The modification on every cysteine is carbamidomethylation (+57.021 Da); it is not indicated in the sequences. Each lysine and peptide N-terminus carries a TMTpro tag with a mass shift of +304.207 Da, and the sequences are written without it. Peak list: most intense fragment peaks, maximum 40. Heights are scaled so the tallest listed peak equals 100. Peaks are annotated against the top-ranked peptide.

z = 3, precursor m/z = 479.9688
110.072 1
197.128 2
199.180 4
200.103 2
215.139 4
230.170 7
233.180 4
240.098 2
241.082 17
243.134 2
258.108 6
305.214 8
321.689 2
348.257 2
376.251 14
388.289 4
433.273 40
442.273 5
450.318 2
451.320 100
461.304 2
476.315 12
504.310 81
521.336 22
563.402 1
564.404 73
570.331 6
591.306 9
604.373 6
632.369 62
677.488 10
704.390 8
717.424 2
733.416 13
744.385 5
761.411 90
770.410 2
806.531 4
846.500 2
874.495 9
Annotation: y1 (451.32) | y2 (564.40) | y3 (677.49) | y4 (806.53) | b1 (376.25) | b2 (433.27) | b3 (504.31) | b4 (632.37) | b5 (761.41) | b6 (874.50) | b5-NH3 (744.39) | a1 (348.26) | a3 (476.32) | a4 (604.37) | a5 (733.42) | a6 (846.50) | AQ internal (200.10) | EL-CO internal (215.14) | QE-H2O internal (240.10) | EL internal (243.13) | QE internal (258.11) | tag ion (305.21)
Putative IDs:
#1 AGAQELLK | very high, 99%
Mods: only the fixed ones | Precursor error: -0.2 ppm | Backbone bonds with an ion: 7 of 7 | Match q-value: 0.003 | Protein's organism: Python bivittatus | Precursor neutral mass: 1436.885 Da | Order taken from the database: none

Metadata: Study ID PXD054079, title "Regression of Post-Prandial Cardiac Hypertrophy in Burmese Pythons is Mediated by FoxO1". The specimen is from Python bivittatus. Sample details: material: heart ventricle tissue; mixed: pooled feeding timepoints (TMT multiplex). Proteins were proteolysed with trypsin. Mass spectrometer used: Q Exactive HF-X. The peak lists were processed by MaxQuant, which moves fragments of known charge to their 1+ m/z.